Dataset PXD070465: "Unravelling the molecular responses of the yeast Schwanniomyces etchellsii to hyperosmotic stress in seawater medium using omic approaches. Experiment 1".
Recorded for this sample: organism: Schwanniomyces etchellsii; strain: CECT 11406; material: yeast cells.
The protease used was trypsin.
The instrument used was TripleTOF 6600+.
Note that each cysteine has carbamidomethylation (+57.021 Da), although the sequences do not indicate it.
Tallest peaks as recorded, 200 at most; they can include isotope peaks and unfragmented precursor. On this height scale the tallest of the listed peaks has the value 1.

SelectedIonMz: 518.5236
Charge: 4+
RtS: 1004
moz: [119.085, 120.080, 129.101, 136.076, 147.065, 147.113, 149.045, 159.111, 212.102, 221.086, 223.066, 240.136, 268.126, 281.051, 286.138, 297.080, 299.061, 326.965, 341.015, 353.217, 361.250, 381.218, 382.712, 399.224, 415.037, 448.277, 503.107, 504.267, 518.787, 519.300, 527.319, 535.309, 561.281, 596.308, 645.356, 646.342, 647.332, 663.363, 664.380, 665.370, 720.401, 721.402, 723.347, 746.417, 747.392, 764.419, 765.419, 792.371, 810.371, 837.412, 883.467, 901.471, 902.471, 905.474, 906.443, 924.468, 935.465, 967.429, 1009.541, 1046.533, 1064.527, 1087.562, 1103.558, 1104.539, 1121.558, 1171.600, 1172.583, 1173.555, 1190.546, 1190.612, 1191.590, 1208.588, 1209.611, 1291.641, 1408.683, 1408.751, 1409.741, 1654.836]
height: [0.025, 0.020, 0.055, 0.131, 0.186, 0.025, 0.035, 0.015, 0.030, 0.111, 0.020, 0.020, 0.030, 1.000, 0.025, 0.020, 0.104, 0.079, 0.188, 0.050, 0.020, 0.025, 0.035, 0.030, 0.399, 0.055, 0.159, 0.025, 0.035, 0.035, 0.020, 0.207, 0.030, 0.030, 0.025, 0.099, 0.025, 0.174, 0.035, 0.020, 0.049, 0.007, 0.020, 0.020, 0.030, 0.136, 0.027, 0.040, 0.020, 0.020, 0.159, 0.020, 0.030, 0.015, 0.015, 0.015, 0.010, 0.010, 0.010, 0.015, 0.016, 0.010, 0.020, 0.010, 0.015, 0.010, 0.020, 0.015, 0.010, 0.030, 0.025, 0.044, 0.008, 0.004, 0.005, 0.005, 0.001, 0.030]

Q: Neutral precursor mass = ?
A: 2070.065 Da, found by subtracting 1.00728 from the m/z and multiplying the difference by 4.

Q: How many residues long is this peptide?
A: 19 residues.

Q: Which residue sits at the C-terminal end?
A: Lysine, K.

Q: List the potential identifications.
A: EGVIKPNYYGSVTQSSTLK
Estimated confidence: 99%

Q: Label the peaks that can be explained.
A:
m/z 147.11: y1
m/z 361.25: y3
m/z 448.28: y4
m/z 535.31: y5
m/z 663.36: y6
m/z 764.42: y7
m/z 382.71: y7++
m/z 504.27: y10++
m/z 286.14: b3
m/z 399.22: b4
m/z 527.32: b5
m/z 901.47: b8
m/z 1064.53: b9
m/z 1121.56: b10
m/z 561.28: b10++
m/z 1208.59: b11
m/z 1408.68: b13
m/z 906.44: b17++
m/z 129.10: y1-H2O
m/z 645.36: y6-H2O
m/z 646.34: y6-NH3
m/z 746.42: y7-H2O
m/z 747.39: y7-NH3
m/z 1654.84: y15-H2O
m/z 268.13: b3-H2O
m/z 381.22: b4-H2O
m/z 720.40: b7-H2O
m/z 883.47: b8-H2O
m/z 1046.53: b9-H2O
m/z 1103.56: b10-H2O
m/z 1104.54: b10-NH3
m/z 1191.59: b11-NH3
m/z 136.08: Imm-Y
m/z 721.40: b7-H2O isotope
m/z 765.42: y7 isotope

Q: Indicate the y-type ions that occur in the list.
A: y1, y3, y4, y5, y6, y7 and y10.

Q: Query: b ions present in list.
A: b3, b4, b5, b8, b9, b10, b11, b13 and b17.

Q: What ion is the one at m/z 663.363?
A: The signal at m/z 663.363 is annotated y6: the last 6 residues (QSSTLK), charge 1+.